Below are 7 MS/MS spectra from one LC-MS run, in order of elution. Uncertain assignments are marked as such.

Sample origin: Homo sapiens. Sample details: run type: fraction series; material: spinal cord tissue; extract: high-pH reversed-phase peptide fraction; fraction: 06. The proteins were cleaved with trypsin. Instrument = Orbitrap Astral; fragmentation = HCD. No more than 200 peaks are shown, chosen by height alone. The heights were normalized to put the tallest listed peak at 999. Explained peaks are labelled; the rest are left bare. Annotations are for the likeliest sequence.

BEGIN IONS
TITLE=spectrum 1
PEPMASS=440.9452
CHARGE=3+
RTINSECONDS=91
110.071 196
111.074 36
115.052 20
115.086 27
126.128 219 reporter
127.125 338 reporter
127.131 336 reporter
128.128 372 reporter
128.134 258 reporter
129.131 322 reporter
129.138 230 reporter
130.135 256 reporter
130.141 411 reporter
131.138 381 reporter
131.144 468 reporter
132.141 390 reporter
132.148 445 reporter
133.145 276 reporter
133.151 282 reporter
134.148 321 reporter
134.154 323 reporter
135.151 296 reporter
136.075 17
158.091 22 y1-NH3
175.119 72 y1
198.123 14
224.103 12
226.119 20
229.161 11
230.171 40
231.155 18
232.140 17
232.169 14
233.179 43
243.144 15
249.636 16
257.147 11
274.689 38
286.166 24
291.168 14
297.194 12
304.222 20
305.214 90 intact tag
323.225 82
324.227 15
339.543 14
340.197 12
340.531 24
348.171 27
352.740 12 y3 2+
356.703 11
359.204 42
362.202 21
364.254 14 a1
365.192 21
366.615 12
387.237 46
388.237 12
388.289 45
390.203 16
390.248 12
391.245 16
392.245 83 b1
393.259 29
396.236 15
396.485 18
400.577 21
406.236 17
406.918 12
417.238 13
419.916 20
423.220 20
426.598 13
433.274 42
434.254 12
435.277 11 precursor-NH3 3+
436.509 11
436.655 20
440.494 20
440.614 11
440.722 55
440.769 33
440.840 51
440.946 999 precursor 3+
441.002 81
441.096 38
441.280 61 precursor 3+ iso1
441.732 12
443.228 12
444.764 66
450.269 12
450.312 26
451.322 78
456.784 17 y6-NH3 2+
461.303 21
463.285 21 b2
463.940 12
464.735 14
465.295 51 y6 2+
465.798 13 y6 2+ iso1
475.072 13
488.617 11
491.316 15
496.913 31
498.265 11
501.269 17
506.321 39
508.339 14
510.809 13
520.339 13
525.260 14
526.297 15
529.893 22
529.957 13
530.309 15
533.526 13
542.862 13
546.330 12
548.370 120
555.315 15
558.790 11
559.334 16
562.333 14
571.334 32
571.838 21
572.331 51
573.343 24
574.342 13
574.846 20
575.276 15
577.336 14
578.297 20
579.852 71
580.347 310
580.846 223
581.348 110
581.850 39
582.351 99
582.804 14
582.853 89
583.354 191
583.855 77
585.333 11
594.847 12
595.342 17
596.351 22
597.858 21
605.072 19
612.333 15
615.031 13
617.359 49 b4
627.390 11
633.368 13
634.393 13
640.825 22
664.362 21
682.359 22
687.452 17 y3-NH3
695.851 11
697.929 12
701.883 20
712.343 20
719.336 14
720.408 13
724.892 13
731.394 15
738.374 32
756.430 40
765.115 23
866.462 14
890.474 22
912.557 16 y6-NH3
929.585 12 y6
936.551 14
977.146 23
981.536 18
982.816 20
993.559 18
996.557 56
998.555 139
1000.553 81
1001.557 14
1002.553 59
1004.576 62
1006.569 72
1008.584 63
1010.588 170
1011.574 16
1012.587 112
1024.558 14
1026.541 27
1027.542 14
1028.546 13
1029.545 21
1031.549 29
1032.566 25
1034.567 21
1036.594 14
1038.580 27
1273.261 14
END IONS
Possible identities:
  [TMTpro]-SAPGK[TMTpro]PR (very low)

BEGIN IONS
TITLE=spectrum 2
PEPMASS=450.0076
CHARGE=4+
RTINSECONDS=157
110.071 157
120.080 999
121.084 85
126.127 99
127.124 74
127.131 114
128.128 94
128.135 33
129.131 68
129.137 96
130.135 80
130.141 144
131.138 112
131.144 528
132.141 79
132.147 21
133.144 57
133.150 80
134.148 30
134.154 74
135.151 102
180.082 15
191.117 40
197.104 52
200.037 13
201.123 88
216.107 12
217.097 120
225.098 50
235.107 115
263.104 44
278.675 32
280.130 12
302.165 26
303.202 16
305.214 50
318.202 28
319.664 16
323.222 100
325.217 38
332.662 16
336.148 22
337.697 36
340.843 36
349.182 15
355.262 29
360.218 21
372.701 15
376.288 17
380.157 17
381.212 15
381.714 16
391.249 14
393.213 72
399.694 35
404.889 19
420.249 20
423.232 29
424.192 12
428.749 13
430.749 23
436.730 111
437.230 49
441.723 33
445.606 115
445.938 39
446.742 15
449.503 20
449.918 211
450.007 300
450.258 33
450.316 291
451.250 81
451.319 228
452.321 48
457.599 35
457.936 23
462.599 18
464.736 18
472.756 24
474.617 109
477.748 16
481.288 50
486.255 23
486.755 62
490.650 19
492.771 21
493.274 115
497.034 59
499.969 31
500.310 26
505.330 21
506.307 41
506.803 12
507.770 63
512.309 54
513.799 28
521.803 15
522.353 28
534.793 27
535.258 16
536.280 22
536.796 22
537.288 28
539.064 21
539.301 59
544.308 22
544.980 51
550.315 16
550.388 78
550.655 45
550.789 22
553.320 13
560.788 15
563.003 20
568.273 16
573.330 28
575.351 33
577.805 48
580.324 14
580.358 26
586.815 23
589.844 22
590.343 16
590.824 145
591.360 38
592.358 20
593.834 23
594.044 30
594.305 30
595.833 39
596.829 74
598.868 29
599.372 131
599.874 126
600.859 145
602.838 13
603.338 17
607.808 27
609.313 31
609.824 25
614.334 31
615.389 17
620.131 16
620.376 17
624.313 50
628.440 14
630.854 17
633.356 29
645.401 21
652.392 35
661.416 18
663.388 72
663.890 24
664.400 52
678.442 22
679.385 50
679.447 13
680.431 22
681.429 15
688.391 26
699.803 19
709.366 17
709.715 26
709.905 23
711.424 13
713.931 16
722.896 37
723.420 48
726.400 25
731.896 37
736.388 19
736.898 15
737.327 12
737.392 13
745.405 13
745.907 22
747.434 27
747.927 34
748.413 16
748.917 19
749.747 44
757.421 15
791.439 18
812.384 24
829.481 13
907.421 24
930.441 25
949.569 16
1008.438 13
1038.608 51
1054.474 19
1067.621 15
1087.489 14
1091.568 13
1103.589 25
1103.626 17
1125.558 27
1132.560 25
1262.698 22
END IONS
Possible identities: no confident match

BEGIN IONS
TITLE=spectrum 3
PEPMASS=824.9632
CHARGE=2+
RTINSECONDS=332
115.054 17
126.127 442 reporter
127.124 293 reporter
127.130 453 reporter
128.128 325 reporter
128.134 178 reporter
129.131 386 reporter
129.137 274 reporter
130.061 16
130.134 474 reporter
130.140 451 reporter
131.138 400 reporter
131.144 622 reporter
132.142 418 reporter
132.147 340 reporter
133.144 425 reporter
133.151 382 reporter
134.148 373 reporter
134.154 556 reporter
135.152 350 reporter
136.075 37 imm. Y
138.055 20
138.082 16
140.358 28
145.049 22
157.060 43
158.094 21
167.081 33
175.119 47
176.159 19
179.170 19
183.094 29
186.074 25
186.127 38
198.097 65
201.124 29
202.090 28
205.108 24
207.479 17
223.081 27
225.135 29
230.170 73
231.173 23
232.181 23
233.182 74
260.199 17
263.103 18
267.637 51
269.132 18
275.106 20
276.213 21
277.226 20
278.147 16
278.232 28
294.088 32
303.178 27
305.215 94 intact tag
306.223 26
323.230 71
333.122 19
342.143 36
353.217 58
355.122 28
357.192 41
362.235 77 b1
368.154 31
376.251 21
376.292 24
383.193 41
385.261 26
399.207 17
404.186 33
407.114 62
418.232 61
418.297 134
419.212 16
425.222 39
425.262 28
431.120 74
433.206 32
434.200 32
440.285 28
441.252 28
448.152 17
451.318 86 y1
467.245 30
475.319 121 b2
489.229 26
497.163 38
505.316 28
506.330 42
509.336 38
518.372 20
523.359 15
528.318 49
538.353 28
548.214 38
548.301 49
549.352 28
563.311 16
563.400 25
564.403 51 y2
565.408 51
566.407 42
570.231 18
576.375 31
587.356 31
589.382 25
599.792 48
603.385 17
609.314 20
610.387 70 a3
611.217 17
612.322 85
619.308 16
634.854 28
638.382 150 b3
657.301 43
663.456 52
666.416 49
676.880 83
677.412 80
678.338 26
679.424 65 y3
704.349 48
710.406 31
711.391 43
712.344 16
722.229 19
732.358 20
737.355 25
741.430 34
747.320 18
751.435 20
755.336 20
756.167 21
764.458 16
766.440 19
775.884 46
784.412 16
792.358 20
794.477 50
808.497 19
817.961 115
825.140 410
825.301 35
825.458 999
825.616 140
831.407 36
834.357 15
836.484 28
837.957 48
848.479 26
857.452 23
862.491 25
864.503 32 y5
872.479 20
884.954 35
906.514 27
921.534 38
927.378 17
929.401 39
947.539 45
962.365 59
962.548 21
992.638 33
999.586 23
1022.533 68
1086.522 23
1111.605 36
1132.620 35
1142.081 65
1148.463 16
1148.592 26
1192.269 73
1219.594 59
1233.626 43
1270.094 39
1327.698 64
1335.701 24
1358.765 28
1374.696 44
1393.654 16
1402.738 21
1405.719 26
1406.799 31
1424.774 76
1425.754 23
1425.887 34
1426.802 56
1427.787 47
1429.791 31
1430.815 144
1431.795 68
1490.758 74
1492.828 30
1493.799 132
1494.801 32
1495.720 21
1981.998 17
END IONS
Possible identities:
  [TMTpro]-GLYM[Oxidation]ANDLK[TMTpro] (medium)

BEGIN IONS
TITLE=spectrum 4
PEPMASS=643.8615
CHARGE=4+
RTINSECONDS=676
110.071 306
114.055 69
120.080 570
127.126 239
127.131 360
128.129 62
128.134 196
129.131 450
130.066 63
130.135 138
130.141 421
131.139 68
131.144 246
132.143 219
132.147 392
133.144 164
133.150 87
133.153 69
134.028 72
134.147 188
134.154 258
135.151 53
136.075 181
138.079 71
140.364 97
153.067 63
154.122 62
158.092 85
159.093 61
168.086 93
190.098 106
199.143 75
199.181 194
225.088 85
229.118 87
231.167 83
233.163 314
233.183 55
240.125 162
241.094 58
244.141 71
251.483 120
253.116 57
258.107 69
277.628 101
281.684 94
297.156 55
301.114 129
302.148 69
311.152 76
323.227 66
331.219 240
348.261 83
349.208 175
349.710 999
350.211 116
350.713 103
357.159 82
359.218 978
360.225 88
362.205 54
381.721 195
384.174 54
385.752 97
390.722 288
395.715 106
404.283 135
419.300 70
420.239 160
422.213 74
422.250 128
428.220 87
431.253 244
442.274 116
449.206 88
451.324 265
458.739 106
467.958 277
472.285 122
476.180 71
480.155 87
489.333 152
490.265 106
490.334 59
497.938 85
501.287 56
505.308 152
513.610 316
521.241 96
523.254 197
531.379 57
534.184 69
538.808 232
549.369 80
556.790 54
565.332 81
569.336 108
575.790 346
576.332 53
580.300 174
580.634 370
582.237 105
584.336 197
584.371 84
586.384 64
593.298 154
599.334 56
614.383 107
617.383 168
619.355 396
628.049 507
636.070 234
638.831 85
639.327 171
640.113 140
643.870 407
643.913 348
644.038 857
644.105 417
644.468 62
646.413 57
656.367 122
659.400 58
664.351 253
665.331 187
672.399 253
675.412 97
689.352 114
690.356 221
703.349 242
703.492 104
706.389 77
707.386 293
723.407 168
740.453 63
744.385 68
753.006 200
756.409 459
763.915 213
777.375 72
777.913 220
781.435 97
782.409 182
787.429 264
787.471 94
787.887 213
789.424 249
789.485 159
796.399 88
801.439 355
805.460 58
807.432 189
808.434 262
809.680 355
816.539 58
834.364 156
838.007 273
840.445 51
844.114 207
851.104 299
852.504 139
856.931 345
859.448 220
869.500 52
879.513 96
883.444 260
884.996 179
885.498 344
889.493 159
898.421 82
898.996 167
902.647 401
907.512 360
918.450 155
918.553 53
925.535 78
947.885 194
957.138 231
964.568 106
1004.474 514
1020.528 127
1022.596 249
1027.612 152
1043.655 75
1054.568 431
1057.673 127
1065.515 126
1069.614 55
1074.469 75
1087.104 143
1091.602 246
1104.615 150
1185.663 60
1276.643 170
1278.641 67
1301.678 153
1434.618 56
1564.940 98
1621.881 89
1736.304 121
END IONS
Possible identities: unidentified

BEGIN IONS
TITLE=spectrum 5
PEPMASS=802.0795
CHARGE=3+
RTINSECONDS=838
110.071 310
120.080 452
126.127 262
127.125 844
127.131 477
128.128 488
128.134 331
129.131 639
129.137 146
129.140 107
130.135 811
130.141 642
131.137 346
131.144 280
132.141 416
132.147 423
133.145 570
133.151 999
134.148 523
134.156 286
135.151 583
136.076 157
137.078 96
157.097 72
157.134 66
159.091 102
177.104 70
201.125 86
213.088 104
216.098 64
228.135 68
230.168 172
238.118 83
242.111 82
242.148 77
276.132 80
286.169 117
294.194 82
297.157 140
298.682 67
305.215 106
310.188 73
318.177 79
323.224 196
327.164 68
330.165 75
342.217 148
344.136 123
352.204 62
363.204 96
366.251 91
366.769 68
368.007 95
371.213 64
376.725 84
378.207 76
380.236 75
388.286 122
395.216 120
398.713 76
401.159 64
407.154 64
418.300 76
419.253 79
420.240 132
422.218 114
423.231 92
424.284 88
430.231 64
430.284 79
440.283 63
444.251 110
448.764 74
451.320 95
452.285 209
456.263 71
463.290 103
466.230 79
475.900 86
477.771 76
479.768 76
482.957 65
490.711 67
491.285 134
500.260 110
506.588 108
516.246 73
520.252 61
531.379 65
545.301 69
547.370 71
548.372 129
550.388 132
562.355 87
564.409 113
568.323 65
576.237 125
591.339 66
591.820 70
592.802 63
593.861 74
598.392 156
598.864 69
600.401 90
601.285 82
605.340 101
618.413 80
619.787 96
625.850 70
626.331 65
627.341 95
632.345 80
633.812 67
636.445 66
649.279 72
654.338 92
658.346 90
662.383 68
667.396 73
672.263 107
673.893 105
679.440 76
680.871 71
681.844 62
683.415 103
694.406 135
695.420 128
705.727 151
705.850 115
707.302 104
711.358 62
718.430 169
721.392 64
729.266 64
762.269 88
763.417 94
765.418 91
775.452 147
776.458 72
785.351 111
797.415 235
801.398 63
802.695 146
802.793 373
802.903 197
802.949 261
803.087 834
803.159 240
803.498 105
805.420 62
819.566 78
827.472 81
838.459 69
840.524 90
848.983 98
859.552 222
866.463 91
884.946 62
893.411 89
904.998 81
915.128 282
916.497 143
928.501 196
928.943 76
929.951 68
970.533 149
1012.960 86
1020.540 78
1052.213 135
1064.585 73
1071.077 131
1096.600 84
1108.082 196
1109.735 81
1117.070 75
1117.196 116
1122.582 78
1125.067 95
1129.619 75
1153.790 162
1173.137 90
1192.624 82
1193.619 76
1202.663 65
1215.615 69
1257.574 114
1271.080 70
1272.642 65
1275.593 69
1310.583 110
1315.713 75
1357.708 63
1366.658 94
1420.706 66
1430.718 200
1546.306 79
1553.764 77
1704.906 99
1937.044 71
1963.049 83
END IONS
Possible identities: no peptide assigned

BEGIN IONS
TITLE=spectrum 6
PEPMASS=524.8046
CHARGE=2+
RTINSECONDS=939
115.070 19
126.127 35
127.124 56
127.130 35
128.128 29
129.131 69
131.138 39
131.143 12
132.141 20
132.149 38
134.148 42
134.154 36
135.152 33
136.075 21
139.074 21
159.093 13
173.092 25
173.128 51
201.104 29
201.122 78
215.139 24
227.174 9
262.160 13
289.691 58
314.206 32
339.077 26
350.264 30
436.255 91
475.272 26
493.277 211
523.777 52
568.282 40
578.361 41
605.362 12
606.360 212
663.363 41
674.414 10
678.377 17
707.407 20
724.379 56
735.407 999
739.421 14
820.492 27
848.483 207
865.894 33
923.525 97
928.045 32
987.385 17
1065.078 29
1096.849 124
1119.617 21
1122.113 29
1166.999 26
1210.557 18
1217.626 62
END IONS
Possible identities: no reliable match

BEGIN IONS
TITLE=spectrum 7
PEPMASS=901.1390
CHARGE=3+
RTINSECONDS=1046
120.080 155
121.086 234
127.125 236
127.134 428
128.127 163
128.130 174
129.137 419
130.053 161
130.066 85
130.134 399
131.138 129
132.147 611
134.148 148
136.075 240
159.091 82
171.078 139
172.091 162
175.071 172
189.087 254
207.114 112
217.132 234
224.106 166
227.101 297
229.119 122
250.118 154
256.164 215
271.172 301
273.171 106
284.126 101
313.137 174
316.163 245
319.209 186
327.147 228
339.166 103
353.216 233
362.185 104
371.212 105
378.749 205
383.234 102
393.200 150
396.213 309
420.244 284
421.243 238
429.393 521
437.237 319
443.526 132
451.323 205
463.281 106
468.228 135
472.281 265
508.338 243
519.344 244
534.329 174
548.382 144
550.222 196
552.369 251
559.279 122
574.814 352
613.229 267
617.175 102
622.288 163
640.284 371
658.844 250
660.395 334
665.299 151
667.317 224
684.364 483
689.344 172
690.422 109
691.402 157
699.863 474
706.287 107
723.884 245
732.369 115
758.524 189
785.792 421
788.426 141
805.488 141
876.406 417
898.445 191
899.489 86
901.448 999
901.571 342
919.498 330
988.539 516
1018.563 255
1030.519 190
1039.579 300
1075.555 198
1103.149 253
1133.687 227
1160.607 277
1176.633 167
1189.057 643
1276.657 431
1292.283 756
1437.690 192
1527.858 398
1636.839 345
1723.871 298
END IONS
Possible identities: not identified